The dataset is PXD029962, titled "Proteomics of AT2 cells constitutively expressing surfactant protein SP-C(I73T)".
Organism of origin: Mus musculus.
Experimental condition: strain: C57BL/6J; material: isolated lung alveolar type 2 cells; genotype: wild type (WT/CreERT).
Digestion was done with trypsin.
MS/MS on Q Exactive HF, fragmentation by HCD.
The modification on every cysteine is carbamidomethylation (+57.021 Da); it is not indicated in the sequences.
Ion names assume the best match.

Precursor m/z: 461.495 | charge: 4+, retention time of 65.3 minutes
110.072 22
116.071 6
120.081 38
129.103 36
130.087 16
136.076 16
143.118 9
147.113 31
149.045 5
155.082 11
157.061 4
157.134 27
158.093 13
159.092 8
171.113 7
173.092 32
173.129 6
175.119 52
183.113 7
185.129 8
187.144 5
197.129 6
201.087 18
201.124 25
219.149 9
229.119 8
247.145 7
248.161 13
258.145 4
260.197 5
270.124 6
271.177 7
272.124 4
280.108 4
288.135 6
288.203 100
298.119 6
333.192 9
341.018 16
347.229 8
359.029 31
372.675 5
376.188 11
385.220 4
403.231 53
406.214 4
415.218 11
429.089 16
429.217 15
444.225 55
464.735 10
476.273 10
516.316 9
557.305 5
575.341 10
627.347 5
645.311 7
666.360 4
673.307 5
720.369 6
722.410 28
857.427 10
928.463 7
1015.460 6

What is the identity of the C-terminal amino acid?
R (arginine).

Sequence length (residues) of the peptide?
16 residues.

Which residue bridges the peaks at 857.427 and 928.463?
The gap amounts to 71.036; the matching residue is alanine (A) at residue mass 71.037.

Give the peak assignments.
175.119: y1; 288.203: y2; 403.231: y3; 516.316: y4; 185.129: b2; 557.305: b5; 720.369: b6; 857.427: b7; 429.217: b7^2; 928.463: b8; 464.735: b8^2; 158.093: y1-NH3; 271.177: y2-NH3; 385.220: y3-H2O; 627.347: y5-NH3; 157.134: a2; 272.124: int VGD; 110.072: imm H; 136.076: imm Y

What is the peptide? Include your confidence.
ALTDRYHAVGDQLDLR
ID confidence: 0.99
Could also be: none close

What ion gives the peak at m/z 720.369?
For m/z 720.369, the assignment is b6: the first 6 residues (ALTDRY), charge 1+.

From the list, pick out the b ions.
b2, b5, b6, b7 and b8.